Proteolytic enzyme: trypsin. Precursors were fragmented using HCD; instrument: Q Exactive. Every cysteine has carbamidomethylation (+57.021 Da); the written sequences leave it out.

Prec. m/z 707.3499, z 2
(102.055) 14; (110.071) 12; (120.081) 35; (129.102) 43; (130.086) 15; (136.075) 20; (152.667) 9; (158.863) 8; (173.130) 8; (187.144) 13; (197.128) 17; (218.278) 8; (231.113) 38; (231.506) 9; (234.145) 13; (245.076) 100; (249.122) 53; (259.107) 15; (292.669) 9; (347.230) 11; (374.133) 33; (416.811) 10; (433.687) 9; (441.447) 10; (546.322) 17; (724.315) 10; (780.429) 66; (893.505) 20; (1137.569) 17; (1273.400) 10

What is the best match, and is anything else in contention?
EFDEISFAQLSK (0.99)

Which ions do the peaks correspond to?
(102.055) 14 a1; (110.071) 12 none; (120.081) 35 immonium F; (129.102) 43 y1-H2O; (130.086) 15 y1-NH3; (136.075) 20 none; (152.667) 9 none; (158.863) 8 none; (173.130) 8 none; (187.144) 13 none; (197.128) 17 none; (218.278) 8 none; (231.113) 38 none; (231.506) 9 none; (234.145) 13 y2; (245.076) 100 int DE; (249.122) 53 a2; (259.107) 15 b2-H2O; (292.669) 9 none; (347.230) 11 y3; (374.133) 33 b3-H2O; (416.811) 10 none; (433.687) 9 none; (441.447) 10 none; (546.322) 17 y5; (724.315) 10 none; (780.429) 66 y7; (893.505) 20 y8; (1137.569) 17 y10; (1273.400) 10 none

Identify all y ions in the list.
y2, y3, y5, y7, y8 and y10.

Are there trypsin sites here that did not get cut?
Missed sites: 0.